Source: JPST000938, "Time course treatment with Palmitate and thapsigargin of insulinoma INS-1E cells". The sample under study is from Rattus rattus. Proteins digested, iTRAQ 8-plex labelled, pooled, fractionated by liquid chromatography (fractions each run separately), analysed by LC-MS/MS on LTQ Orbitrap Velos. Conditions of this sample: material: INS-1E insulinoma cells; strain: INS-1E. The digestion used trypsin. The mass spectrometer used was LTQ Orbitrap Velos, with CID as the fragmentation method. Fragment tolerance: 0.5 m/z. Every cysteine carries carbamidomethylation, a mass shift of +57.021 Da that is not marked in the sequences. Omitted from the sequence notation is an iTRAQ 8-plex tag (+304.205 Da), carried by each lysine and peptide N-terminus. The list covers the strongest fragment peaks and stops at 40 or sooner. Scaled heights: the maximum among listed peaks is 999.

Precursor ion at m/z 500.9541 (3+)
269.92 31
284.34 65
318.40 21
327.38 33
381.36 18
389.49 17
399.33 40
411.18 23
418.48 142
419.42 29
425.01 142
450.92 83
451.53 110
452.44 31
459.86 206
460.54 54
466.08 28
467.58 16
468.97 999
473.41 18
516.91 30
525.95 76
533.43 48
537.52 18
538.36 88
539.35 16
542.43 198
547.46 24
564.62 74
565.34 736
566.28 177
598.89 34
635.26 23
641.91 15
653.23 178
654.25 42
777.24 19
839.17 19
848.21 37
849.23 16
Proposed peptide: M[Oxidation]LEELNK, probability 30% / other, probability 70%
Observed mass: 1499.840 Da
Assignments:
  451.53 y1
  459.86 b5-H2O^2 or y5-H2O^2
  468.97 y5^2 or b5^2
  565.34 y2 or b2